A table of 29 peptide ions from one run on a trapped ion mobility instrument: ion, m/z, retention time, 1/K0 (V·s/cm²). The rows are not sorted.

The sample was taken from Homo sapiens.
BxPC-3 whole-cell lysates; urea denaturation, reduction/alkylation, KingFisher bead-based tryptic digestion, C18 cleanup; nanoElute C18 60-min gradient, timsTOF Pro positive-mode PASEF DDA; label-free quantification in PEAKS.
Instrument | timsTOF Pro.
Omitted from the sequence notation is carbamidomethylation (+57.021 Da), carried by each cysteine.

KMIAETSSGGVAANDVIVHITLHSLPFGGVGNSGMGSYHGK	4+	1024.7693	42.1	1.164
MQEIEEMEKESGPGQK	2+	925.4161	22.0	1.090
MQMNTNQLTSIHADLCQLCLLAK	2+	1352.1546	47.1	1.302
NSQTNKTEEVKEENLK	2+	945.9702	12.3	1.064
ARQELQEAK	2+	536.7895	10.3	0.853
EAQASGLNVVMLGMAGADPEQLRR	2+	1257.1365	43.0	1.374
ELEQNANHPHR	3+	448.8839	10.1	0.722
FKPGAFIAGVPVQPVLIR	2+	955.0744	44.1	1.146
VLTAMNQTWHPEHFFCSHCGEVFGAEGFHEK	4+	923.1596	37.1	1.068
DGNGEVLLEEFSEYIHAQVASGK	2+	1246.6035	56.0	1.337
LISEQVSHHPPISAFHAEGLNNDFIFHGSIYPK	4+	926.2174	38.4	1.114
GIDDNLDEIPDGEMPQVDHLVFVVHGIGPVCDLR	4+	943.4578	51.9	1.084
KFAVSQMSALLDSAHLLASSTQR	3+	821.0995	44.7	1.016
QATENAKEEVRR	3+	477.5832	10.3	0.753
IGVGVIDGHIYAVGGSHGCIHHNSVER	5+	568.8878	25.6	0.857
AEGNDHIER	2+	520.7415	10.2	0.825
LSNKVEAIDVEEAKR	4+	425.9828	19.6	0.764
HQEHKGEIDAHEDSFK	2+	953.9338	11.7	1.079
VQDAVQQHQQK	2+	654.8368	8.6	0.935
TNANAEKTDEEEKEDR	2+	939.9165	8.7	1.079
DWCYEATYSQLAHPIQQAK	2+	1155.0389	37.0	1.281
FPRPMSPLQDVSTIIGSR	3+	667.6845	44.1	0.828
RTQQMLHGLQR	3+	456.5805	14.0	0.738
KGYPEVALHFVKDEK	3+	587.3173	24.9	0.861
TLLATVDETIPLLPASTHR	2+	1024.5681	46.1	1.204
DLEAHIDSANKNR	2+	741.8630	15.1	1.008
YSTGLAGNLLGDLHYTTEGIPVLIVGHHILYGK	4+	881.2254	54.6	1.079
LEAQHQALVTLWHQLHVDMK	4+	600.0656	39.5	0.831
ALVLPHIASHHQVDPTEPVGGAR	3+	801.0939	26.8	0.978